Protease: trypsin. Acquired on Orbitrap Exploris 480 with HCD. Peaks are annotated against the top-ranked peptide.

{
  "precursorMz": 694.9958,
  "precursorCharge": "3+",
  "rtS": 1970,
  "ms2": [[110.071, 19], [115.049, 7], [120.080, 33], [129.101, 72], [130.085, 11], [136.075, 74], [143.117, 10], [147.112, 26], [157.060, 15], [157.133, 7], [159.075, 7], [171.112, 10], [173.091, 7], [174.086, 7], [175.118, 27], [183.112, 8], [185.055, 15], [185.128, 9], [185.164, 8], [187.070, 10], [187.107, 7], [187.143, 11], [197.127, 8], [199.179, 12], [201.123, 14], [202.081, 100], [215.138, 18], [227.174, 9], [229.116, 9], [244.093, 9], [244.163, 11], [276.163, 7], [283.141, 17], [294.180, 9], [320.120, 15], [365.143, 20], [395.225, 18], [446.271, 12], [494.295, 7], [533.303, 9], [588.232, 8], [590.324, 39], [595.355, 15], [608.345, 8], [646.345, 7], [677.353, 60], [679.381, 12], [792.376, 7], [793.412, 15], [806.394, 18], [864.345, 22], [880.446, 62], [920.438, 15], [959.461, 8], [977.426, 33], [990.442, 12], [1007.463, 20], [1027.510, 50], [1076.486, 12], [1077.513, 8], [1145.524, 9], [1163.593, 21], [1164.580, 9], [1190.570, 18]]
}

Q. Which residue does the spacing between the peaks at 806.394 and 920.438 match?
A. The gap is 114.044, which matches asparagine (N), residue mass 114.043.

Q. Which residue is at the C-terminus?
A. Arginine, written R.

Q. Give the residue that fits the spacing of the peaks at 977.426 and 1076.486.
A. The distance between the peaks is 99.060, which fits the residue mass of valine (V), 99.068.

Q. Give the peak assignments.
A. imm. H (110.071) | imm. F (120.080) | imm. Y (136.075) | a(2) (159.075) | y(1) (175.118) | b(2) (187.070) | int. GSG (202.081) | y(2) (276.163) | y(4) (446.271) | y(5) (533.303) | b(5) (588.232) | y(6) (590.324) | y(7) (677.353) | y(8) (806.394) | b(7) (864.345) | y(9) (920.438) | b(8) (977.426) | y(10)-NH3 (990.442) | y(10) (1007.463) | b(9) (1076.486) | b(10)-H2O (1145.524)

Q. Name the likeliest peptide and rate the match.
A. GETYHFELVSNESGSGITR
Estimated confidence: confident

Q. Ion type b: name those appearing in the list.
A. b2, b5, b7, b8 and b9.

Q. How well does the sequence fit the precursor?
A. Calculation gives m/z 694.9957, hence an error of +0.1 ppm.